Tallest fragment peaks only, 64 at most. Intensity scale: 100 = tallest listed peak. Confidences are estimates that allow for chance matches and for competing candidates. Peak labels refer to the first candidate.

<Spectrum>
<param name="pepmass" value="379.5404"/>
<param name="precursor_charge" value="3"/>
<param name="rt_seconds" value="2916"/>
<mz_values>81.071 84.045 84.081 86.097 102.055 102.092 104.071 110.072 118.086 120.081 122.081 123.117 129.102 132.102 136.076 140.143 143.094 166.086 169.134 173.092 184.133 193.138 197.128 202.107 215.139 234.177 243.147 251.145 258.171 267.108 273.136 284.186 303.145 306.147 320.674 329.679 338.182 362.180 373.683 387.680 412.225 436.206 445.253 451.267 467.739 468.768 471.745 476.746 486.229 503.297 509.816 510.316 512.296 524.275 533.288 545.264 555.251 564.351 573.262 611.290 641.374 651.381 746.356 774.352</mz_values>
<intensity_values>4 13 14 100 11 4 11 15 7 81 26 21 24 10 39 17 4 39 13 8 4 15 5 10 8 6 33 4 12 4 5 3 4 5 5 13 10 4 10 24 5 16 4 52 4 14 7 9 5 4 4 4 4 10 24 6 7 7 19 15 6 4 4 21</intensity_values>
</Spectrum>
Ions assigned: 86.097 L/I immonium, 451.267 y3, 136.076 Y immonium, 533.288 y8++, 573.262 b5, 468.768 y7++, 84.045 E-H2O immonium, 102.055 E immonium, 132.102 y1, 173.092 a2, 564.351 y4, 555.251 b5-H2O, 486.229 b4, 651.381 y5
Best match: AERESLYRL [50%]; or AERESIYRL [50%]
I/L variants: identical fragment masses.

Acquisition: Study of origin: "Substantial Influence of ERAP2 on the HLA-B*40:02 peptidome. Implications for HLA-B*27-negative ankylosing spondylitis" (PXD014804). Derived from Homo sapiens. No protease was added before measurement. Precursors were fragmented using HCD; instrument: Q Exactive.